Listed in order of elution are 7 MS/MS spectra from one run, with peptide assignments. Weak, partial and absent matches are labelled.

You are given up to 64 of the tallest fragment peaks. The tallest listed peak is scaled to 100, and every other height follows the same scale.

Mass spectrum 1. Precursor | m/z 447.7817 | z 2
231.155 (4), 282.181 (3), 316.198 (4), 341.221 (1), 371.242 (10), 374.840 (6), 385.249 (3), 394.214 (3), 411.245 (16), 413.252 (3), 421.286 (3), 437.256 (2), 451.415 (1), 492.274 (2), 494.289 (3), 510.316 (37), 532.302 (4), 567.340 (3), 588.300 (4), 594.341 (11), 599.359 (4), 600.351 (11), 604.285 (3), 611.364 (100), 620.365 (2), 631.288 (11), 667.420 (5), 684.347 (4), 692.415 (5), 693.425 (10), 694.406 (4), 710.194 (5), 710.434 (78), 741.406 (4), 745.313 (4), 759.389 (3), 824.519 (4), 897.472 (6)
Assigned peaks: 611.364 is y(5)+ | 710.434 is y(6)+ +V | 594.341 is y(5)-NH3+
Interpretation: ALVHQAKK
Match confidence: likely
Alternatives: nothing close
Neutral mass: 893.549 Da

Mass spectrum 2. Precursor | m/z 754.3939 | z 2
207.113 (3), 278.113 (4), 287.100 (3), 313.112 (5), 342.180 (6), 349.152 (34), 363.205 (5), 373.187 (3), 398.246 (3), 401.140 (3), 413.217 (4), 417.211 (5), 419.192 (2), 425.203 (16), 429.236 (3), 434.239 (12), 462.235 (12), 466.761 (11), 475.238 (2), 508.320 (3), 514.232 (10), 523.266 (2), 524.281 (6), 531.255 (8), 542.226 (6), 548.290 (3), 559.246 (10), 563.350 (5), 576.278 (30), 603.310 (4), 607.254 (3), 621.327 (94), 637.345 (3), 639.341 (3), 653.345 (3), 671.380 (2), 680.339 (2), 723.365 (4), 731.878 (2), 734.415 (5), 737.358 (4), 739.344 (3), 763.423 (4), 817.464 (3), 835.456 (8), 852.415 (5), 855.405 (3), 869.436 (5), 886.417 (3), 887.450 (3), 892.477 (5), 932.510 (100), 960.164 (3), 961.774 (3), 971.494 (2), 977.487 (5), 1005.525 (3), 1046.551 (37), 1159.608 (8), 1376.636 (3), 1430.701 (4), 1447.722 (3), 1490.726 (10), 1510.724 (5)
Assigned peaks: 425.203 is y(3)+ +YDK | 621.327 is y(5)+ +PV | 734.415 is y(6)+ +I | 835.456 is y(7)+ +T | 932.510 is y(8)+ +P | 466.761 is y(8)++ | 1046.551 is y(9)+ +N | 637.345 is y(11)++ +NL | 349.152 is b(3)+ +AYN | 462.235 is b(4)+ +L | 576.278 is b(5)+ +N | 603.310 is y(5)-H2O+ | 559.246 is b(5)-NH3+ | 207.113 is a(2)+ | 434.239 is a(4)+ | 278.113 is int YN | 342.180 is int NLN | 671.380 is int PTIPVY
Interpretation: AYNLNPTIPVYDK
Match confidence: near certain
Alternatives: nothing close
Theoretical neutral mass: 1506.7718 Da | Neutral mass: 1506.773 Da

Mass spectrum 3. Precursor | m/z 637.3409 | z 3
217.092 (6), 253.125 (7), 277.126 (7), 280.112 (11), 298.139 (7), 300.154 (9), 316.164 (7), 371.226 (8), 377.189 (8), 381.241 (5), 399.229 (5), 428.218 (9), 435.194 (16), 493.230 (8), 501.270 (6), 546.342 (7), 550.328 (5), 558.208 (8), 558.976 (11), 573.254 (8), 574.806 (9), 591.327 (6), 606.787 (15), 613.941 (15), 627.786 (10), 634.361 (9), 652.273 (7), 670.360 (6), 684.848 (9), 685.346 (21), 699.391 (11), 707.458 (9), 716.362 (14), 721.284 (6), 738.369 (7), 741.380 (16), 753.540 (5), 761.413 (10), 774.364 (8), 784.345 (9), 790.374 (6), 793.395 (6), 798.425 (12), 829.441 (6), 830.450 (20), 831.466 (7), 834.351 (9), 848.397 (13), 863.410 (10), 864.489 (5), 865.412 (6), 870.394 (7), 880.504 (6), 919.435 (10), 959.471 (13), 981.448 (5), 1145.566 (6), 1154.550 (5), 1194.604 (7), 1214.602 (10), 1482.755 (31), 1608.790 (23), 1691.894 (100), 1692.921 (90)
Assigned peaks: 848.397 is y(8)+ | 493.230 is y(9)++ +H | 606.787 is y(12)++ +GGI | 741.380 is y(15)++ +IGV | 1691.894 is y(17)+ +PI | 316.164 is b(3)+ +AFP | 371.226 is y(3)-H2O+ | 300.154 is int DAI
Interpretation: AFPIIGVGGIHSADDAIEK
Match confidence: very likely
Alternatives: nothing close
Theoretical neutral mass: 1908.9945 Da | Neutral mass: 1909.001 Da

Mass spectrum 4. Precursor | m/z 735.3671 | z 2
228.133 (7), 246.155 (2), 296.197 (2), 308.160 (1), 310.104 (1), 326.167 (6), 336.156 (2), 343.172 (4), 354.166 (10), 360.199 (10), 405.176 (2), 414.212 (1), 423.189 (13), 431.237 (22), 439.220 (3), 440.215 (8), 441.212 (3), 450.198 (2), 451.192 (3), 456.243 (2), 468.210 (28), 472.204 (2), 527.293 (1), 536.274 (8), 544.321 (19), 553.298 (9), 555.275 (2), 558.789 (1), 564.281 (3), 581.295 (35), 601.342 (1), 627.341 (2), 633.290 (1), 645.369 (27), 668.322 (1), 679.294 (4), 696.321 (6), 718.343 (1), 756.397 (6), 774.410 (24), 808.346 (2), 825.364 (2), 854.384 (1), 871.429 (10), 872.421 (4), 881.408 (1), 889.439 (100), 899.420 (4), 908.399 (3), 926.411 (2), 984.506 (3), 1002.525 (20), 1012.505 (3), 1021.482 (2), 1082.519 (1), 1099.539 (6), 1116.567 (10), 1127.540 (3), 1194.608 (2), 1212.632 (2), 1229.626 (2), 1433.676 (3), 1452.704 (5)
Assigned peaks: 889.439 is y(7)+ | 1002.525 is y(8)+ +I | 468.210 is b(4)+ | 581.295 is b(5)+ +I | 718.343 is b(6)+ +H | 881.408 is b(7)+ +Y | 441.212 is b(7)++ | 871.429 is y(7)-H2O+ | 872.421 is y(7)-NH3+ | 984.506 is y(8)-H2O+ | 450.198 is b(4)-H2O+ | 414.212 is int IHY
Interpretation: [Gln->pyro-Glu]-QDIQIHYVSLDR
Match confidence: likely
Alternatives: nothing close
Neutral mass: 1468.720 Da

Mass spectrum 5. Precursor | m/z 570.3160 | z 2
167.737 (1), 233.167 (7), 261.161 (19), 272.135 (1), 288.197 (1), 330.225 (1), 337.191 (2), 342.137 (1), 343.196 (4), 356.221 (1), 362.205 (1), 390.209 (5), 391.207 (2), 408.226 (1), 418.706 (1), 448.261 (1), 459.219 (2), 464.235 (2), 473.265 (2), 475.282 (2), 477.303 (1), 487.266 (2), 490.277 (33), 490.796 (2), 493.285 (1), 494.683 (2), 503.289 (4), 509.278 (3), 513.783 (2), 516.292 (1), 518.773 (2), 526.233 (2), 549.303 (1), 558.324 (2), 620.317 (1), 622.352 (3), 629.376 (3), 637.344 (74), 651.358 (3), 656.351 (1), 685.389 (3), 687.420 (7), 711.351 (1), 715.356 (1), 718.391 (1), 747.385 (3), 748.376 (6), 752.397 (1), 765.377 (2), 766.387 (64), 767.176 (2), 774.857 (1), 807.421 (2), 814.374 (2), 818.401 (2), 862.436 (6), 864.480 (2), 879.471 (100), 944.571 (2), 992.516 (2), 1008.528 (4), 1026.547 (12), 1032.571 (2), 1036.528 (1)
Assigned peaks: 490.277 is y(4)+ | 637.344 is y(5)+ +F | 766.387 is y(6)+ +E | 879.471 is y(7)+ +L | 1026.547 is y(8)+ +F | 513.783 is y(8)++ | 261.161 is b(2)+ +IF | 503.289 is b(4)+ +LE | 620.317 is y(5)-NH3+ | 748.376 is y(6)-H2O+ | 862.436 is y(7)-NH3+ | 1008.528 is y(8)-H2O+ | 233.167 is a(2)+
Interpretation: IFLEFFPAR
Match confidence: near certain
Alternatives: nothing close
Theoretical neutral mass: 1138.6175 Da | Neutral mass: 1138.617 Da

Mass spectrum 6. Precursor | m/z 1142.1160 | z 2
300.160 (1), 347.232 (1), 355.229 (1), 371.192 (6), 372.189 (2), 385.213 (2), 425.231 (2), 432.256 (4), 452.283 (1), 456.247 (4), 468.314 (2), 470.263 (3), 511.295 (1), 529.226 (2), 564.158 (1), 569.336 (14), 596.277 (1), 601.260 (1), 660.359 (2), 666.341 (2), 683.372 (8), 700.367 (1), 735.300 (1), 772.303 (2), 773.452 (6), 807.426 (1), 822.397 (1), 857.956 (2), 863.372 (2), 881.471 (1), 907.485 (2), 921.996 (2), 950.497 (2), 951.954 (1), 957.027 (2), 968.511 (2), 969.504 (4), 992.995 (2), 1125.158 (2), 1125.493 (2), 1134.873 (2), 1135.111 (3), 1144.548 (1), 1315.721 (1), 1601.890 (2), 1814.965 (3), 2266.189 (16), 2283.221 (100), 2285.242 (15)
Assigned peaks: 432.256 is y(4)+ | 660.359 is y(6)+ +DL | 773.452 is y(7)+ +L | 1315.721 is y(13)+ | 857.956 is y(17)++ | 907.485 is y(18)++ +V | 957.027 is y(19)++ +V | 300.160 is b(3)+ +DAI | 371.192 is b(4)+ +A | 470.263 is b(5)+ +V | 569.336 is b(6)+ +V | 683.372 is b(7)+ +N | 881.471 is b(9)+ +PT | 968.511 is b(10)+ +S | 666.341 is b(7)-NH3+ | 950.497 is b(10)-H2O+ | 2283.221 is parent+
Interpretation: DAIAVVNPTSGSVEGILDLSGLR
Match confidence: very likely
Alternatives: nothing close
Theoretical neutral mass: 2282.2118 Da | Neutral mass: 2282.217 Da

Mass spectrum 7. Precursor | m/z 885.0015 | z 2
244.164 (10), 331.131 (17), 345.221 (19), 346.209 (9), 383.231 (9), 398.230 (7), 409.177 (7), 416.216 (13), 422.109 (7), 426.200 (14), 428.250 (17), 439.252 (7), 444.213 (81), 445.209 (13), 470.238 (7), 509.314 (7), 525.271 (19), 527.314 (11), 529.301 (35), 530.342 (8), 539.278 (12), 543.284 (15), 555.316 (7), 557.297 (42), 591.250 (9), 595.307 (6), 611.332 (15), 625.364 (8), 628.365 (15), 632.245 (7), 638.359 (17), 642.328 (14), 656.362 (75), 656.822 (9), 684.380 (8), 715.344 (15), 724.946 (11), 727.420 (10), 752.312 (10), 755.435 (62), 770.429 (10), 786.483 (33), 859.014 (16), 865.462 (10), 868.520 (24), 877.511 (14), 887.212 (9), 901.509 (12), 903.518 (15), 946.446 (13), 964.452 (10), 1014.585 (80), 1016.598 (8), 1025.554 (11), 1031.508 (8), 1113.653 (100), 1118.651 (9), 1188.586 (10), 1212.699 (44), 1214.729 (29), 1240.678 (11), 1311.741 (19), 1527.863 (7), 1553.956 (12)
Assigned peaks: 244.164 is y(2)+ +PK | 345.221 is y(3)+ +T | 786.483 is y(8)+ | 901.509 is y(9)+ +D | 1014.585 is y(10)+ +I | 1113.653 is y(11)+ +V | 1212.699 is y(12)+ +V | 1553.956 is y(15)+ +IDI | 444.213 is b(5)+ | 557.297 is b(6)+ +I | 656.362 is b(7)+ +V | 755.435 is b(8)+ +V | 868.520 is b(9)+ +I | 1240.678 is b(13)+ | 1311.741 is b(14)+ +A | 426.200 is b(5)-H2O+ | 539.278 is b(6)-H2O+ | 638.359 is b(7)-H2O+ | 416.216 is a(5)+ | 529.301 is a(6)+ | 383.231 is int ALTP
Interpretation: SGAIDIVVIDSVAALTPK
Match confidence: near certain
Alternatives: nothing close
Theoretical neutral mass: 1767.9982 Da | Neutral mass: 1767.988 Da

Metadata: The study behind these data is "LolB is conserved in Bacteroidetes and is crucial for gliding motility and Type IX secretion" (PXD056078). The sample was taken from Flavobacterium johnsoniae. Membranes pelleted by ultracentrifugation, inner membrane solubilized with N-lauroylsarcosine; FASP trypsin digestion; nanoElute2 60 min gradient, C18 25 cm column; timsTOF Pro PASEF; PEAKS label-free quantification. Cleavage enzyme: trypsin. Measurements were performed with timsTOF Pro as the instrument.